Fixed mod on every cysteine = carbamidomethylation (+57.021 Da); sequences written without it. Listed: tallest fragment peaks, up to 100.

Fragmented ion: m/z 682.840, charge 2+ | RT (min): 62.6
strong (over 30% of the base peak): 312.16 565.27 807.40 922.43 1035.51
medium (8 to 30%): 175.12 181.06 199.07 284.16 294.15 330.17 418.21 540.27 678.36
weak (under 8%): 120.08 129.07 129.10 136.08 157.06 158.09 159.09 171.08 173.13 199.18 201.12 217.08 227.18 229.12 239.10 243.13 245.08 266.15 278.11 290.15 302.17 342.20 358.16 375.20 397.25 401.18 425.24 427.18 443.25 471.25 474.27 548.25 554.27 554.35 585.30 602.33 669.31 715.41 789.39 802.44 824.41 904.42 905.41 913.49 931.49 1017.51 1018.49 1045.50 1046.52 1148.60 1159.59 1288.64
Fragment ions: y1 +R (175.12), y2 +D (290.15), y3 +Q (418.21), y4 +F (565.27), y5 +L (678.36), y6 +E (807.40), y7 +D (922.43), y8 +I (1035.51), y9 +I (1148.60), b2 +[Acetyl]-SS (217.08), b3 +I (330.17), b4 +I (443.25), y1-NH3 (158.09), y3-NH3 (401.18), y4-NH3 (548.25), y6-H2O (789.39), y7-H2O (904.42), y8-H2O (1017.51), y8-NH3 (1018.49), b2-H2O (199.07), b3-H2O (312.16), b4-H2O (425.24), b5-H2O (540.27), b6-H2O (669.31), a3 (302.17), SI-CO internal (173.13), II-CO internal (199.18), SI internal (201.12), II internal (227.18), ID internal (229.12), EL internal (243.13), DE internal (245.08), IID internal (342.20), IDE internal (358.16), IIDE internal (471.25), immonium F (120.08)
Candidate: [Acetyl]-SSIIDELFQDR
ID confidence: secure, 99%
From protein: Clusterin (CLU, P10909) | Protein positions: 184-194

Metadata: This one is from Homo sapiens. Peptide fragmentation: HCD.